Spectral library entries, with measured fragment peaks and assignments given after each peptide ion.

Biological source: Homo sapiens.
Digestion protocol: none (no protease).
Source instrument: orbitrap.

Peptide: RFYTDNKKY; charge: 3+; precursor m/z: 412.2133
87.056 ... 4 (imm. N)
88.040 ... 11 (imm. D)
107.050 ... 7
110.072 ... 2
112.087 ... 4 (imm. R-NH3)
119.050 ... 4
120.082 ... 2 (imm. F)
129.103 ... 38
130.086 ... 1
136.076 ... 100 (imm. Y)
145.949 ... 1
147.112 ... 2
157.108 ... 5
165.055 ... 11
182.082 ... 10 (y1)
209.092 ... 2
217.082 ... 1 (int. TD)
218.769 ... 6
226.119 ... 11
243.146 ... 5 (int. NK)
257.198 ... 3 (int. KK)
259.157 ... 2
276.183 ... 11 (a2)
276.661 ... 1 (y4++)
287.152 ... 1 (b2-NH3)
304.178 ... 32 (b2)
310.177 ... 9 (y2)
323.136 ... 5
340.158 ... 2
341.147 ... 1
389.251 ... 3
424.184 ... 1
438.269 ... 6 (y3)
439.247 ... 13 (a3)
444.238 ... 2
450.217 ... 2 (b3-NH3)
455.379 ... 1
467.241 ... 35 (b3)
486.263 ... 2
509.762 ... 1
524.267 ... 3
527.767 ... 1
536.286 ... 3
550.279 ... 4 (b4-H2O)
552.309 ... 3 (y4)
568.288 ... 7 (b4)
569.311 ... 2
603.952 ... 1
611.333 ... 3
665.305 ... 3 (b5-H2O)
666.289 ... 3 (b5-NH3)
667.342 ... 3 (y5)
683.318 ... 26 (b5)
797.355 ... 2 (b6)
ID confidence: very high

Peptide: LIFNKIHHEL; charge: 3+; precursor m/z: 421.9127
102.056 ... 5 (imm. E)
104.054 ... 7
104.071 ... 8
110.072 ... 46 (imm. H)
119.050 ... 5
120.081 ... 100 (imm. F)
129.102 ... 26
132.102 ... 3 (y1)
136.076 ... 52
165.055 ... 27
182.082 ... 32
197.128 ... 4
199.181 ... 77 (a2)
217.098 ... 8
221.074 ... 4
225.099 ... 5
226.119 ... 8
227.176 ... 7 (b2)
233.166 ... 12 (int. IF-CO)
234.124 ... 4 (int. FN-CO)
243.133 ... 17 (y2-H2O)
245.092 ... 5
258.099 ... 3
261.160 ... 5 (int. IF)
262.120 ... 9 (int. FN)
267.109 ... 10 (int. HE)
275.125 ... 14 (int. HH)
283.095 ... 5
292.105 ... 5
322.116 ... 5
340.126 ... 19
347.177 ... 3
369.262 ... 3
373.188 ... 4
375.209 ... 5
386.158 ... 4
388.211 ... 5 (int. IHH)
398.204 ... 32 (y3)
462.736 ... 4
475.239 ... 8
483.269 ... 5
503.299 ... 8 (int. IFNK)
517.254 ... 7 (y4-H2O)
535.263 ... 24 (y4)
589.309 ... 6
602.342 ... 9
612.352 ... 4
630.342 ... 14 (y5-H2O)
640.362 ... 5
648.347 ... 15 (y5)
677.304 ... 4
715.428 ... 7
743.418 ... 5
759.397 ... 7
776.446 ... 12 (y6)
777.425 ... 10
779.421 ... 4
890.486 ... 28 (y7)
901.458 ... 3
906.451 ... 11
941.459 ... 7
1019.538 ... 5 (y8-H2O)
1037.551 ... 26 (y8)
1263.734 ... 34
ID confidence: very high

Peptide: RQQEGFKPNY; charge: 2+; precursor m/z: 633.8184
110.072 ... 9
112.087 ... 2 (imm. R-NH3)
115.087 ... 2
120.081 ... 6 (imm. F)
129.102 ... 28
136.076 ... 9 (imm. Y)
157.109 ... 2
167.081 ... 3
182.082 ... 4 (y1)
184.109 ... 3 (int. PN-CO)
212.103 ... 25 (int. PN)
213.087 ... 5
220.212 ... 2
226.155 ... 1 (int. KP)
230.114 ... 7
279.098 ... 4 (y2-NH3)
285.168 ... 2 (b2)
295.176 ... 3
296.124 ... 10 (y2)
330.146 ... 4
358.136 ... 1
369.263 ... 1
375.168 ... 1 (y3-H2O)
376.151 ... 9 (y3-NH3)
393.178 ... 48 (y3)
413.227 ... 1 (b3)
520.772 ... 1
521.271 ... 5 (y4)
542.268 ... 7 (b4)
599.287 ... 6 (b5)
611.314 ... 2
625.308 ... 3 (p-NH3++)
701.334 ... 1
718.364 ... 13 (a6)
729.337 ... 2 (b6-NH3)
730.355 ... 2
746.358 ... 35 (b6)
763.385 ... 29
857.428 ... 14 (b7-NH3)
874.454 ... 100 (b7)
971.503 ... 8 (b8)
983.048 ... 1
1103.553 ... 10
1112.721 ... 1
1266.619 ... 50 (p)
ID confidence: very high

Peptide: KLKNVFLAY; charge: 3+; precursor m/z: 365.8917
84.082 ... 18 (imm. K-NH3)
86.097 ... 49 (imm. L/I)
91.055 ... 5
119.050 ... 9
120.081 ... 50 (imm. F)
123.045 ... 7
129.102 ... 10
136.076 ... 100 (imm. Y)
147.045 ... 6
155.118 ... 1
157.134 ... 2 (int. LA-CO)
165.055 ... 52
182.082 ... 54 (y1)
185.129 ... 1 (int. LA)
197.166 ... 1
205.102 ... 1
214.118 ... 2 (int. NV)
218.123 ... 2
219.150 ... 1
233.165 ... 10 (int. FL-CO)
242.187 ... 1 (b2)
253.118 ... 3 (y2)
261.160 ... 3 (int. FL)
343.224 ... 2
361.189 ... 1 (int. NVF)
370.276 ... 2
371.240 ... 2
378.743 ... 2
399.766 ... 2
413.252 ... 1
467.299 ... 1 (b4-NH3)
538.341 ... 2
555.380 ... 3
560.323 ... 2
566.371 ... 1 (b5-NH3)
583.392 ... 5 (b5)
602.372 ... 2
609.415 ... 1
626.438 ... 10
637.401 ... 3
654.431 ... 14
668.481 ... 2
696.481 ... 4
702.460 ... 9
728.482 ... 4
730.460 ... 5 (b6)
767.516 ... 1
773.508 ... 10
784.482 ... 2
801.501 ... 10
815.549 ... 5
1095.667 ... 10
ID confidence: very high

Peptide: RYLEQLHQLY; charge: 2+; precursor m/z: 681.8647
101.069 ... 16
102.055 ... 3 (imm. E)
110.072 ... 57 (imm. H)
120.081 ... 7
129.102 ... 11
130.066 ... 2
136.076 ... 19 (imm. Y)
155.093 ... 3
157.108 ... 4
159.092 ... 1
165.055 ... 5
182.082 ... 25 (y1)
187.145 ... 1
196.145 ... 1
197.130 ... 3
214.156 ... 7 (int. QL-CO)
218.194 ... 2
218.220 ... 4
224.141 ... 4
225.044 ... 1
240.098 ... 1
242.151 ... 6 (int. QL)
251.150 ... 1 (int. LH)
257.126 ... 5
266.125 ... 14 (int. HQ)
295.167 ... 3 (y2)
304.364 ... 2
361.200 ... 1
369.262 ... 2
379.208 ... 5 (int. QLH)
405.214 ... 11 (y3-H2O)
423.224 ... 1 (y3)
433.259 ... 2 (b3)
525.245 ... 2
526.272 ... 1 (b8-NH3++)
560.284 ... 5 (y4)
562.299 ... 10 (b4)
568.811 ... 2
577.329 ... 1
577.830 ... 2
583.307 ... 1
596.313 ... 5
690.358 ... 22 (b5)
707.380 ... 2
758.435 ... 1
775.448 ... 32 (a6)
786.416 ... 3 (b6-NH3)
803.441 ... 79 (b6)
895.476 ... 2
912.507 ... 29 (a7)
937.454 ... 4
940.501 ... 100 (b7)
957.529 ... 34
1040.570 ... 11 (a8)
1051.506 ... 2
1066.533 ... 2
1068.563 ... 75 (b8)
1069.540 ... 1
1180.568 ... 2
1181.526 ... 2
1181.645 ... 9 (b9)
1345.674 ... 15
1362.726 ... 25 (p)
ID confidence: very high